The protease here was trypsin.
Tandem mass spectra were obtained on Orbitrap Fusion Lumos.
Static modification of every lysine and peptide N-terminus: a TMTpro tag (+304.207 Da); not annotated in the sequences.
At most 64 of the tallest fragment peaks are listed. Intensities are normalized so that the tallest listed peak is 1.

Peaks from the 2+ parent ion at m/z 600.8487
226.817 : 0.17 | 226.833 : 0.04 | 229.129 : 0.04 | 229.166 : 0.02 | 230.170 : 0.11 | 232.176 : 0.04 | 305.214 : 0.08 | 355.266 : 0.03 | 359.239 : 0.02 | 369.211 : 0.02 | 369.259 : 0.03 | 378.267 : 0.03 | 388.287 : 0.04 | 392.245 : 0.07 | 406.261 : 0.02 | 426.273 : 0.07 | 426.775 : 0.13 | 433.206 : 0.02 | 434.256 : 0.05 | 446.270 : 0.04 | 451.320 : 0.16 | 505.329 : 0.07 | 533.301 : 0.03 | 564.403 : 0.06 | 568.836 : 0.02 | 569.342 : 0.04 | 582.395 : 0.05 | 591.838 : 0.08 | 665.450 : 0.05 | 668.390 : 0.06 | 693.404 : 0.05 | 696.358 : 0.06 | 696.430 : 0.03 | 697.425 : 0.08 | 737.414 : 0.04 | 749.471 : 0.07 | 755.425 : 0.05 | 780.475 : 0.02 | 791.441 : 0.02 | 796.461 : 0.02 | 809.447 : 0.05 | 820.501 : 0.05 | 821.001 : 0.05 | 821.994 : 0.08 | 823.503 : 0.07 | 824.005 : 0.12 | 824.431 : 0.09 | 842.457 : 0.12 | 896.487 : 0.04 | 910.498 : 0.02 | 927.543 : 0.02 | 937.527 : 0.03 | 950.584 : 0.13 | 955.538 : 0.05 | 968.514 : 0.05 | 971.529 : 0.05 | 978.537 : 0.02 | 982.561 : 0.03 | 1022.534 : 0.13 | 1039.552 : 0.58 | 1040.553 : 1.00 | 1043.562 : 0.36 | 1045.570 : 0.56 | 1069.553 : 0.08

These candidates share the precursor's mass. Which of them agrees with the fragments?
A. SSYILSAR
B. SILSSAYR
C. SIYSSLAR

Candidate C.

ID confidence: confident
Peak annotations:
842.457  b5
305.214  tag ion
591.838  precursor-18^2+
392.245  b1
505.329  b2
696.358  y6
668.390  b3
755.425  b4
809.447  y7
955.538  b6
229.129  y2-17
737.414  b4-18
446.270  y4
937.527  b6-18
533.301  y5
359.239  y3
927.543  a6
791.441  y7-18